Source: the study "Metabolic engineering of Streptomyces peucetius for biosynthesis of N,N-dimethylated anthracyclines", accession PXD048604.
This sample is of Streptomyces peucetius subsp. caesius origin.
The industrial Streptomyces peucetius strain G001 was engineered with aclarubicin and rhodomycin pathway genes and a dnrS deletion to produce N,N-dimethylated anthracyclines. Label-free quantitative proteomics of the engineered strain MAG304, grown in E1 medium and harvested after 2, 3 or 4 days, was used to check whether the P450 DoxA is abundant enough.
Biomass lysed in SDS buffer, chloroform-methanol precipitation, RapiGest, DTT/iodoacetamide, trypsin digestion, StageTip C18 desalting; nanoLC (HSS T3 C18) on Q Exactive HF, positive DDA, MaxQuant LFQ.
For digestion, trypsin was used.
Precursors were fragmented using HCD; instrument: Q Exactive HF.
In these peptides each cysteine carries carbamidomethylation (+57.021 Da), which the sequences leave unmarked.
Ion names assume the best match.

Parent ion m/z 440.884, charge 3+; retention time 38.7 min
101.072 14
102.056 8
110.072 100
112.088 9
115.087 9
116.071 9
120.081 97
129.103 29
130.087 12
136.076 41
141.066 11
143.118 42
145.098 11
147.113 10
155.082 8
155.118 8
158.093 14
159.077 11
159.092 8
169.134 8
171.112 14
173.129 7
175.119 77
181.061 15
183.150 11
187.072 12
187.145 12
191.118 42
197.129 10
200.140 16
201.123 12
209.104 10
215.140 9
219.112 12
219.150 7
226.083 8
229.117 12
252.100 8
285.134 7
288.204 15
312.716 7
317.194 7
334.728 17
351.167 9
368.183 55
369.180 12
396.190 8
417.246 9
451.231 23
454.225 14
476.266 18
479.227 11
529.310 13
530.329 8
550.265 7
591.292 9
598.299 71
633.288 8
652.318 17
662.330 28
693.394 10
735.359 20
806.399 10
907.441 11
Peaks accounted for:
  175.119 y1 +R
  451.231 y3 +FE
  598.299 y4 +F
  735.359 y5 +H
  368.183 y5++
  806.399 y6 +A
  907.441 y7 +T
  454.225 y7++
  158.093 y1-NH3
  226.083 b2-H2O
  396.190 b4-H2O
  101.072 a1
  143.118 int AV-CO
  159.077 int DA-CO
  171.112 int AV
  173.129 int VT-CO
  187.072 int DA
  201.123 int VT
  209.104 int AH
  285.134 int HF
  102.056 Imm-E
  110.072 Imm-H
  112.088 Imm-R-NH3
  120.081 Imm-F
Match: QDAVTAHFFER [99%]
Elemental formula: C59H85N17O18
Theoretical neutral mass: 1319.6258 Da
Intensity explained: 56%
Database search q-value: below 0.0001